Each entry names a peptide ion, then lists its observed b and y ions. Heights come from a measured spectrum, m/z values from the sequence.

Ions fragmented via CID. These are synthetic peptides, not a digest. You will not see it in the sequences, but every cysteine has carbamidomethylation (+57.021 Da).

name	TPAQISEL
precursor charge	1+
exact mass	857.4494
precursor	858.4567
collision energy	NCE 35
• Masse 727.362, Int. 999 = b7
• Masse 511.287, Int. 904 = b5
• Masse 398.203, Int. 400 = b4
• Masse 598.320, Int. 231 = b6
• Masse 589.319, Int. 147 = y5
• Masse 757.409, Int. 95 = y7
• Masse 660.356, Int. 63 = y6
• Masse 270.145, Int. 21 = b3
• Masse 461.261, Int. 21 = y4
• Masse 348.177, Int. 11 = y3

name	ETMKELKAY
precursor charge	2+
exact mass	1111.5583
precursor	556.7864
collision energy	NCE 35
• Masse 466.250, Int. 999 = b8(2+)
• Masse 253.118, Int. 874 = y2
• Masse 492.265, Int. 624 = y8(2+)
• Masse 860.455, Int. 624 = b7
• Masse 182.081, Int. 500 = y1
• Masse 441.741, Int. 500 = y7(2+)
• Masse 494.297, Int. 500 = y4
• Masse 381.213, Int. 375 = y3
• Masse 623.340, Int. 375 = y5
• Masse 732.360, Int. 375 = b6
• Masse 751.435, Int. 375 = y6
• Masse 882.475, Int. 250 = y7
• Masse 619.276, Int. 125 = b5
• Masse 931.492, Int. 125 = b8

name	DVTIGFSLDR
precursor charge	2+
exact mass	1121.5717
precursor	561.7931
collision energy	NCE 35
• Masse 694.352, Int. 999 = y6
• Masse 454.745, Int. 340 = y8(2+)
• Masse 908.484, Int. 340 = y8
• Masse 807.436, Int. 230 = y7
• Masse 490.262, Int. 220 = y4
• Masse 637.330, Int. 200 = y5
• Masse 316.150, Int. 140 = b3
• Masse 429.234, Int. 140 = b4
• Masse 215.103, Int. 100 = b2
• Masse 486.256, Int. 100 = b5
• Masse 633.324, Int. 100 = b6
• Masse 403.230, Int. 60 = y3
• Masse 290.146, Int. 50 = y2
• Masse 720.356, Int. 40 = b7
• Masse 404.222, Int. 20 = y7(2+)
• Masse 833.440, Int. 20 = b8
• Masse 948.467, Int. 20 = b9

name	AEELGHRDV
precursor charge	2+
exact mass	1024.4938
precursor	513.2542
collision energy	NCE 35
• Masse 583.295, Int. 999 = y5
• Masse 454.715, Int. 579 = b8(2+)
• Masse 696.379, Int. 430 = y6
• Masse 330.130, Int. 410 = b3
• Masse 413.214, Int. 380 = y7(2+)
• Masse 201.087, Int. 350 = b2
• Masse 526.273, Int. 280 = y4
• Masse 389.214, Int. 260 = y3
• Masse 825.421, Int. 250 = y7
• Masse 477.736, Int. 190 = y8(2+)
• Masse 397.201, Int. 170 = b7(2+)
• Masse 443.214, Int. 110 = b4
• Masse 637.294, Int. 110 = b6
• Masse 348.693, Int. 90 = y6(2+)
• Masse 793.395, Int. 70 = b7
• Masse 500.235, Int. 40 = b5
• Masse 233.113, Int. 30 = y2
• Masse 292.151, Int. 30 = y5(2+)
• Masse 263.640, Int. 20 = y4(2+)

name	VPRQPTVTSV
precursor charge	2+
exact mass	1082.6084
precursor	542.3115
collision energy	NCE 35
• Masse 778.457, Int. 999 = b7
• Masse 492.777, Int. 519 = y9(2+)
• Masse 879.505, Int. 480 = b8
• Masse 483.772, Int. 365 = b9(2+)
• Masse 306.166, Int. 269 = y3
• Masse 205.118, Int. 230 = y2
• Masse 440.256, Int. 192 = b8(2+)
• Masse 481.288, Int. 173 = b4
• Masse 679.389, Int. 173 = b6
• Masse 603.335, Int. 135 = y6
• Masse 389.732, Int. 58 = b7(2+)
• Masse 887.495, Int. 58 = y8
• Masse 340.198, Int. 38 = b6(2+)
• Masse 353.230, Int. 38 = b3
• Masse 405.234, Int. 38 = y4
• Masse 966.537, Int. 38 = b9
• Masse 984.547, Int. 38 = y9
• Masse 731.393, Int. 19 = y7

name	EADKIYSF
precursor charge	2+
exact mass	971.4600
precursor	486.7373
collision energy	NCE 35
• Masse 253.118, Int. 999 = y2
• Masse 166.086, Int. 440 = y1
• Masse 416.182, Int. 426 = y3
• Masse 772.388, Int. 253 = y6
• Masse 529.266, Int. 213 = y4
• Masse 807.388, Int. 160 = b7
• Masse 386.697, Int. 120 = y6(2+)
• Masse 404.198, Int. 120 = b7(2+)
• Masse 720.356, Int. 107 = b6
• Masse 657.361, Int. 53 = y5
• Masse 201.087, Int. 40 = b2
• Masse 422.216, Int. 40 = y7(2+)
• Masse 329.184, Int. 27 = y5(2+)
• Masse 444.209, Int. 27 = b4
• Masse 557.293, Int. 27 = b5

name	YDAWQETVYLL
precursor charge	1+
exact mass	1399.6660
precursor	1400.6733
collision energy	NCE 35
• Masse 1269.579, Int. 999 = b10
• Masse 993.431, Int. 629 = b8
• Masse 1156.495, Int. 480 = b9
• Masse 793.315, Int. 60 = b6
• Masse 865.467, Int. 40 = y7
• Masse 894.363, Int. 40 = b7
• Masse 664.273, Int. 20 = b5
• Masse 1051.546, Int. 20 = y8
• Masse 1122.583, Int. 20 = y9
• Masse 737.408, Int. 10 = y6

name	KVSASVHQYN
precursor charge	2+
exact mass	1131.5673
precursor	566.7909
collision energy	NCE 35
• Masse 500.764, Int. 999 = b9(2+)
• Masse 905.411, Int. 759 = y8
• Masse 419.233, Int. 609 = b8(2+)
• Masse 709.399, Int. 589 = b7
• Masse 837.458, Int. 440 = b8
• Masse 1004.480, Int. 420 = y9
• Masse 1000.521, Int. 260 = b9
• Masse 453.209, Int. 250 = y8(2+)
• Masse 296.124, Int. 220 = y2
• Masse 502.743, Int. 190 = y9(2+)
• Masse 747.342, Int. 170 = y6
• Masse 424.183, Int. 160 = y3
• Masse 473.272, Int. 150 = b5
• Masse 228.171, Int. 130 = b2
• Masse 660.310, Int. 130 = y5
• Masse 818.379, Int. 120 = y7
• Masse 355.203, Int. 110 = b7(2+)
• Masse 386.240, Int. 80 = b4
• Masse 572.340, Int. 60 = b6
• Masse 315.203, Int. 50 = b3
• Masse 374.175, Int. 50 = y6(2+)
• Masse 561.242, Int. 50 = y4
• Masse 237.140, Int. 30 = b5(2+)
• Masse 286.674, Int. 20 = b6(2+)

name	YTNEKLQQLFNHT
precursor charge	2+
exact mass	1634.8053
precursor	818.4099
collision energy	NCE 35
• Masse 759.378, Int. 999 = y6
• Masse 1000.521, Int. 410 = y8
• Masse 749.383, Int. 360 = b6
• Masse 1118.584, Int. 300 = b9
• Masse 631.320, Int. 240 = y5
• Masse 1265.652, Int. 240 = b10
• Masse 877.441, Int. 200 = b7
• Masse 1128.616, Int. 200 = y9
• Masse 1379.695, Int. 200 = b11
• Masse 887.437, Int. 190 = y7
• Masse 1005.500, Int. 190 = b8
• Masse 686.354, Int. 180 = y11(2+)
• Masse 518.236, Int. 170 = y4
• Masse 736.878, Int. 160 = y12(2+)
• Masse 508.204, Int. 130 = b4
• Masse 371.167, Int. 110 = y3
• Masse 636.299, Int. 90 = b5
• Masse 257.124, Int. 60 = y2
• Masse 500.764, Int. 60 = y8(2+)
• Masse 1257.659, Int. 60 = y10
• Masse 629.333, Int. 40 = y10(2+)
• Masse 1371.702, Int. 40 = y11
• Masse 564.812, Int. 30 = y9(2+)
• Masse 379.161, Int. 20 = b3